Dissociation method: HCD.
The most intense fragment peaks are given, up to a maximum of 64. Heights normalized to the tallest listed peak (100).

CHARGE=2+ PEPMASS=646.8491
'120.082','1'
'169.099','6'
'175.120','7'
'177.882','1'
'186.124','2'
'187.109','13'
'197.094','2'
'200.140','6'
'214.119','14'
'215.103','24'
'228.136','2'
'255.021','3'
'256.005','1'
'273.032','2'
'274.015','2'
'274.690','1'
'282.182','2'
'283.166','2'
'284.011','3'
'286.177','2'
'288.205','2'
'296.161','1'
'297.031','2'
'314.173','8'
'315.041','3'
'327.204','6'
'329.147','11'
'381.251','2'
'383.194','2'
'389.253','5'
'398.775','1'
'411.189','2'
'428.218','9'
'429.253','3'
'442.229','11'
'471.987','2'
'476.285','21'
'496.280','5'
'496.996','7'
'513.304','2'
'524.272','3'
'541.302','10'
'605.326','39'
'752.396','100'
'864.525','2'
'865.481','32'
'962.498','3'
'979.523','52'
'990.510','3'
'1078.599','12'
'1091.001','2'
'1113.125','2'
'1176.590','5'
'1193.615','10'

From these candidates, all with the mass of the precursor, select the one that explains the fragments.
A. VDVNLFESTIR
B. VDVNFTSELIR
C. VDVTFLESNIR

Candidate A. Matches among the b and y ions: 14 for A, 9 for B and 7 for C.

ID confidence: 99%
Assignments:
ion	m/z
imm. F	120.08
y1	175.12
internal-VN-CO	186.12
a2	187.11
b2-H2O	197.09
internal-NL-CO	200.14
internal-VN	214.12
b2	215.10
internal-NL	228.14
a3	286.18
y2	288.21
b3-H2O	296.16
b3	314.17
internal-VNL	327.20
internal-DVN	329.15
y3	389.25
b4-NH3	411.19
b4	428.22
internal-DVNL	442.23
y4	476.29
a5	513.30
b5-NH3	524.27
b5	541.30
y5	605.33
y6	752.40
y7	865.48
y8-NH3	962.50
y8	979.52
y9	1078.60
y10-NH3	1176.59
y10	1193.62